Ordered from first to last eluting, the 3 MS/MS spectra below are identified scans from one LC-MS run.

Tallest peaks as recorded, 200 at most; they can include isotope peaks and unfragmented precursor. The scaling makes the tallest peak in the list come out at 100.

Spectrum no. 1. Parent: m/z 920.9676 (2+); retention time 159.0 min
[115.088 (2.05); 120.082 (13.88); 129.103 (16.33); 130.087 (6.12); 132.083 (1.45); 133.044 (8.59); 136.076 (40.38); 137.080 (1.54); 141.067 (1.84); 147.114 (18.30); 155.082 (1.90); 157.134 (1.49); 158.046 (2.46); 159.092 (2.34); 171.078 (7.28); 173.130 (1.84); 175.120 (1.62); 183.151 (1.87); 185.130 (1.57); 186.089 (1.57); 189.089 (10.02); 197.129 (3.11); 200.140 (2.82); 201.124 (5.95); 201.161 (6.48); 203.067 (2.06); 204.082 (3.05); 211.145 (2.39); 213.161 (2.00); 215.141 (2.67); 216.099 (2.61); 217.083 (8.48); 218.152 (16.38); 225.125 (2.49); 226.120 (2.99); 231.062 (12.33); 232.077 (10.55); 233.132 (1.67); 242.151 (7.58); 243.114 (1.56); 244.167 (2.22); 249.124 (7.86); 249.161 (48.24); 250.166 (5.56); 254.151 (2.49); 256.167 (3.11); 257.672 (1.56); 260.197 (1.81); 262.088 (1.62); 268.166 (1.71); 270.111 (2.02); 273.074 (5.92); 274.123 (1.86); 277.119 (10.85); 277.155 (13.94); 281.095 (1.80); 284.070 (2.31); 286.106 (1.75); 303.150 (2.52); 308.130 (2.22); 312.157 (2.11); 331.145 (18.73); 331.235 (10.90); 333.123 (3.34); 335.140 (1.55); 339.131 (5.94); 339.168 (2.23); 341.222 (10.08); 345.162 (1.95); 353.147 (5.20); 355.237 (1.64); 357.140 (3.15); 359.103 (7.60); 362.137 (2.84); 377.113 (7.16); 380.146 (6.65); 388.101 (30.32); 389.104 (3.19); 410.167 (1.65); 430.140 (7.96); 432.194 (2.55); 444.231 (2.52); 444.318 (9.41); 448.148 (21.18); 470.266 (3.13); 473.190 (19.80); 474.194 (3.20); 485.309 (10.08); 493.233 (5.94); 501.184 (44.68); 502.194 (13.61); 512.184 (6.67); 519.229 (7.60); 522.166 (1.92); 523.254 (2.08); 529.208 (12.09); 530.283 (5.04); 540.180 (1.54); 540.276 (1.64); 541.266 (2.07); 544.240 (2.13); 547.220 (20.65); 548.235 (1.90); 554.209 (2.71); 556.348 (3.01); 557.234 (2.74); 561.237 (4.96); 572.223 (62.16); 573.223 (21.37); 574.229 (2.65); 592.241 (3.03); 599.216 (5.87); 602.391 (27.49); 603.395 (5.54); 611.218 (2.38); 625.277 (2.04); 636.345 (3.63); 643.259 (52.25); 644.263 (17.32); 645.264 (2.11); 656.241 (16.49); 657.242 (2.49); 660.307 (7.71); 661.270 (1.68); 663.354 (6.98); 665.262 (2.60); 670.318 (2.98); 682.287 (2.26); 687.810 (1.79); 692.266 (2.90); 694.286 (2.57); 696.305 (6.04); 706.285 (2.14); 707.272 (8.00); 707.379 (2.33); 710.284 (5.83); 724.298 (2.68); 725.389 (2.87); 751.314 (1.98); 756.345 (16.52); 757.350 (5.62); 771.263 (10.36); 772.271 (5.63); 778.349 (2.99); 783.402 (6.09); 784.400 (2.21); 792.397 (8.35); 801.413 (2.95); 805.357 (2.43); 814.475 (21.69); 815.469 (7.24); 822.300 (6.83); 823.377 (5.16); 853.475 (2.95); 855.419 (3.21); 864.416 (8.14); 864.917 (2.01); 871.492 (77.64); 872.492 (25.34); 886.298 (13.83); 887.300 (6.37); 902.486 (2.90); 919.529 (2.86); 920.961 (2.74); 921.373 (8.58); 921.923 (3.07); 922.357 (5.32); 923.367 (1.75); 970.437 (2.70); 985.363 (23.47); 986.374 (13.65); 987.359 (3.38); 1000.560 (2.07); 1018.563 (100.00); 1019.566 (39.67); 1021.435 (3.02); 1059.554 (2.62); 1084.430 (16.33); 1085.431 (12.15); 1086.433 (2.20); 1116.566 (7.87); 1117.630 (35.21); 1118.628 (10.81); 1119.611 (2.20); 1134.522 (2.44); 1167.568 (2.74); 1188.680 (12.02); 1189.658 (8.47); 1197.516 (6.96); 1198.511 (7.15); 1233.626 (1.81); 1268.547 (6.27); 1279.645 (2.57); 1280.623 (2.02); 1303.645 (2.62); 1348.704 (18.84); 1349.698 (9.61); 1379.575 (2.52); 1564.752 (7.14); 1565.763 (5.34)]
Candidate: LYN(deam)TC(cam)AVFGPDGTLLAK (0.99)
What each peak is:
147.114 → y1
218.152 → y2
331.235 → y3
444.318 → y4
602.391 → y6
814.475 → y8
871.492 → y9
1018.563 → y10
1117.630 → y11
1188.680 → y12
1348.704 → y13
725.389 → y14(2+)
864.416 → y16(2+)
277.155 → b2
493.233 → b4
724.298 → b6
823.377 → b7
970.437 → b8
129.103 → y1-H2O
130.087 → y1-NH3
200.140 → y2-H2O
201.124 → y2-NH3
853.475 → y9-H2O
1000.560 → y10-H2O
855.419 → y16-H2O(2+)
706.285 → b6-H2O
707.272 → b6-NH3
805.357 → b7-H2O
249.161 → a2
696.305 → a6
920.961 → precursor(2+)
155.082 → int GP
157.134 → int LA-CO
185.130 → int LA
189.089 → int N(deam)T-CO
197.129 → int TL-H2O
204.082 → int C(cam)A-CO
215.141 → int TL
217.083 → int N(deam)T
232.077 → int C(cam)A
262.088 → int TC(cam)
270.111 → int GPD
331.145 → int C(cam)AV
333.123 → int TC(cam)A
359.103 → int N(deam)TC(cam)-H2O
362.137 → int YN(deam)T-H2O
377.113 → int N(deam)TC(cam)
380.146 → int YN(deam)T
432.194 → int TC(cam)AV
540.180 → int YN(deam)TC(cam)
120.082 → F immonium
133.044 → C(cam) immonium
136.076 → Y immonium
137.080 → Y immonium+i
250.166 → a2+i
603.395 → y6+i
864.917 → y16(2+)+i
872.492 → y9+i
1019.566 → y10+i
1118.628 → y11+i
1349.698 → y13+i

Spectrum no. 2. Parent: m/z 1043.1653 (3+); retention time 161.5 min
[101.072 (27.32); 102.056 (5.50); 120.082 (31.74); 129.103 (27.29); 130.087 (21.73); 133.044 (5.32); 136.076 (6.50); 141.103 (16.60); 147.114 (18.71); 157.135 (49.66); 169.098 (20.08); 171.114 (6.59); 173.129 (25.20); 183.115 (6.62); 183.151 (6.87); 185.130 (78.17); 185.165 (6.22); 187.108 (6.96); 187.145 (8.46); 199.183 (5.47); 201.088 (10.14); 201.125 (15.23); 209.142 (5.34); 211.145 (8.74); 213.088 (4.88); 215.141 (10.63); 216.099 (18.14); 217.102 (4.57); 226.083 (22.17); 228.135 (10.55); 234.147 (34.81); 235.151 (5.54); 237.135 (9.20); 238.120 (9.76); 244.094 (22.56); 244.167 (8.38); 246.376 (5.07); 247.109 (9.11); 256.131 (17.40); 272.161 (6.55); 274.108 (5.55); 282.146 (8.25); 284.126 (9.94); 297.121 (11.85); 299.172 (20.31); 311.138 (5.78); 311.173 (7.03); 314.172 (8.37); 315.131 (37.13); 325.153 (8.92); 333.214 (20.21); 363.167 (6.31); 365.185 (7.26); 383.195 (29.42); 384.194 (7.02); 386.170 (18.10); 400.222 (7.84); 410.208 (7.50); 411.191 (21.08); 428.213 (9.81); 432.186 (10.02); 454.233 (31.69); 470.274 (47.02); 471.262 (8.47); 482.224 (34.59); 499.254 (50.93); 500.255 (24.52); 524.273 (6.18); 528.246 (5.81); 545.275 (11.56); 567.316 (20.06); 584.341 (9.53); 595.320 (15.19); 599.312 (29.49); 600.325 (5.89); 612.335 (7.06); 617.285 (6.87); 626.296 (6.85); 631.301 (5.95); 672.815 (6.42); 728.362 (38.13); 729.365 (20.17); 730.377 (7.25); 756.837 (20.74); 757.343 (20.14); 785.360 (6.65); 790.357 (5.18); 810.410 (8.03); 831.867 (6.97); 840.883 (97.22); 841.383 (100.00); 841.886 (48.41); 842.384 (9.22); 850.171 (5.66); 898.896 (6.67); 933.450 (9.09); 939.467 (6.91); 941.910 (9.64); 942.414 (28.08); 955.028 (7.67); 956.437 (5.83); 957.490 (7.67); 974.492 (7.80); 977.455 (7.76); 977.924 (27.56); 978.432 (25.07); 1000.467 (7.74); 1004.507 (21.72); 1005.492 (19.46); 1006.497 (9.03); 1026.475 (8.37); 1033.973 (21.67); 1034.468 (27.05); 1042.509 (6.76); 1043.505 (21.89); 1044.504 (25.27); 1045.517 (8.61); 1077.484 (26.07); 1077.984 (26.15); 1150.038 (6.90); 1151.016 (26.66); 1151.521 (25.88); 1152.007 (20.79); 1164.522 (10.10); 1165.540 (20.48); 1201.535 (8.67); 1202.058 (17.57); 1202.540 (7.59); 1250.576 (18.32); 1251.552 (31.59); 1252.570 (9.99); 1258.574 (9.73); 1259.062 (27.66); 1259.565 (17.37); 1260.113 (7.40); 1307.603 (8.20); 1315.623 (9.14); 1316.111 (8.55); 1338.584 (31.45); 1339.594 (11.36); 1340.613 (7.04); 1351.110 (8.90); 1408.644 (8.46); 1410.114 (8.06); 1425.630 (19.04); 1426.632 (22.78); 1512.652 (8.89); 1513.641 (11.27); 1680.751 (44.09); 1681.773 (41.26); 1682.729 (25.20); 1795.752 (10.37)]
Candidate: LAQ(deam)NALNTFSIASDPASSSSC(cam)YLEEHVSK (0.98)
What each peak is:
147.114 → y1
234.147 → y2
333.214 → y3
470.274 → y4
599.312 → y5
728.362 → y6
1004.507 → y8
1164.522 → y9
1251.552 → y10
626.296 → y10(2+)
1338.584 → y11
1425.630 → y12
1512.652 → y13
756.837 → y13(2+)
1680.751 → y15
840.883 → y15(2+)
1795.752 → y16
941.910 → y17(2+)
1033.973 → y19(2+)
1077.484 → y20(2+)
1151.016 → y21(2+)
1201.535 → y22(2+)
1258.574 → y23(2+)
185.130 → b2
314.172 → b3
428.213 → b4
499.254 → b5
612.335 → b6
974.492 → b9
129.103 → y1-H2O
130.087 → y1-NH3
617.285 → y10-H2O(2+)
831.867 → y15-H2O(2+)
410.208 → b4-H2O
411.191 → b4-NH3
482.224 → b5-NH3
595.320 → b6-NH3
810.410 → b8-NH3
157.135 → a2
400.222 → a4
584.341 → a6
141.103 → int PA-CO
169.098 → int PA
173.129 → int SI-CO
183.115 → int SI-H2O
187.108 → int VS
201.088 → int AQ(deam)
201.125 → int SI
209.142 → int HV-CO
213.088 → int DP
216.099 → int NT
228.135 → int LN
237.135 → int HV
238.120 → int PAS-H2O
244.094 → int Q(deam)N
256.131 → int PAS
272.161 → int SIA
284.126 → int DPA
299.172 → int NAL
315.131 → int AQ(deam)N
363.167 → int NTF
386.170 → int AQ(deam)NA
102.056 → E immonium
120.082 → F immonium
133.044 → C(cam) immonium
136.076 → Y immonium
217.102 → int NT+i
235.151 → y2+i
500.255 → b5+i
729.365 → y6+i
757.343 → y13(2+)+i
841.383 → y15(2+)+i
841.886 → y15(2+)+2i
842.384 → y15(2+)+3i
1034.468 → y19(2+)+i
1077.984 → y20(2+)+i
1151.521 → y21(2+)+i
1339.594 → y11+i
1426.632 → y12+i

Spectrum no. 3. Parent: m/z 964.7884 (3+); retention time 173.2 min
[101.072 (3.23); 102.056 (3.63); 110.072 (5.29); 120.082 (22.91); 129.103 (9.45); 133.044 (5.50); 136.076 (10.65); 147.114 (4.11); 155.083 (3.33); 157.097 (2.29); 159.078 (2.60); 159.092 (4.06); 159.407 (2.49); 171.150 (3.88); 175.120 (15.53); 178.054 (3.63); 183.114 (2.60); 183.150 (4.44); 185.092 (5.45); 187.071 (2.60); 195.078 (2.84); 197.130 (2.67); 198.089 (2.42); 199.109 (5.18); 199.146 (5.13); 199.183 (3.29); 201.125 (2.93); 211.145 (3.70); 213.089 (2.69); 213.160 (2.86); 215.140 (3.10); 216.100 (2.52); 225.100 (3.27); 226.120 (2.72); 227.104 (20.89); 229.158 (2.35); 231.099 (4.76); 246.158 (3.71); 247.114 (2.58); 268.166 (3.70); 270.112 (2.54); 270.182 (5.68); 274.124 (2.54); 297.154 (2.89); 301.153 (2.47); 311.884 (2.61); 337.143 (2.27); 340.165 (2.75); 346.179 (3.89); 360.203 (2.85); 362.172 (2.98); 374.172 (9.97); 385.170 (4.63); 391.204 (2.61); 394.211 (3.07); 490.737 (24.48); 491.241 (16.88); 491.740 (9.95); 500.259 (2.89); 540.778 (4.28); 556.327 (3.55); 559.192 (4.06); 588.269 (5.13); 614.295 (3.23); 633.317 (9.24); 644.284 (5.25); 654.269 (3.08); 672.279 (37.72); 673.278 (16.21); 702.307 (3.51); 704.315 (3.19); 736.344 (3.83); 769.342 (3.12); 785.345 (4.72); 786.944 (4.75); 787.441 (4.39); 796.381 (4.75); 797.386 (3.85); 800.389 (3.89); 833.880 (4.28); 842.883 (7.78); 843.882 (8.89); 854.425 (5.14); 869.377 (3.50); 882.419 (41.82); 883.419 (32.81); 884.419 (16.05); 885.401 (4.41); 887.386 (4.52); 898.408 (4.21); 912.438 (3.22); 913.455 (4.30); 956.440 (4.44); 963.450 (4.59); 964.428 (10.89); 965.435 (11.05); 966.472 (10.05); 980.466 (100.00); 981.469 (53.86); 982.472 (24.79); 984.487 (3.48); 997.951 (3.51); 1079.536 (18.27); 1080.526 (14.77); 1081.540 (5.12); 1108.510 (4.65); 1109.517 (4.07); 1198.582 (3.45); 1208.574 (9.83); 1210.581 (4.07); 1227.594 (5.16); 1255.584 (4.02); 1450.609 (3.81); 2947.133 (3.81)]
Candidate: HSSSC(cam)LPLPEFVDNTQ(deam)VPSYC(cam)LNAR (0.98)
What each peak is:
175.120 → y1
246.158 → y2
360.203 → y3
633.317 → y5
796.381 → y6
980.466 → y8
490.737 → y8(2+)
1079.536 → y9
1208.574 → y10
225.100 → b2
559.192 → b5
672.279 → b6
385.170 → b7(2+)
882.419 → b8
1108.510 → b10
1255.584 → b11
842.883 → b15(2+)
654.269 → b6-H2O
833.880 → b15-H2O(2+)
898.408 → b16-H2O(2+)
644.284 → a6
854.425 → a8
1080.526 → a10
1227.594 → a11
157.097 → int PS-CO
183.150 → int LP-CO
185.092 → int PS
197.130 → int VP
198.089 → int NT-H2O
199.109 → int PE-CO
211.145 → int LP
213.089 → int TQ(deam)-H2O
216.100 → int NT
227.104 → int PE
231.099 → int TQ(deam)
274.124 → int C(cam)L
362.172 → int FVD
374.172 → int PEF
588.269 → int PEFVD
102.056 → E immonium
110.072 → H immonium
120.082 → F immonium
133.044 → C(cam) immonium
136.076 → Y immonium
491.241 → y8(2+)+i
491.740 → y8(2+)+2i
673.278 → b6+i
797.386 → y6+i
883.419 → b8+i
884.419 → b8+2i
981.469 → y8+i
982.472 → y8+2i
1109.517 → b10+i

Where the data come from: Species of origin: Homo sapiens. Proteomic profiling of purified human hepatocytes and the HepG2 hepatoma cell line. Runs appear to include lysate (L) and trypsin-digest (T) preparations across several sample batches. Recorded for this sample: method: Q Exactive, LC-MS/MS. Protease: trypsin. The method of fragmentation was HCD.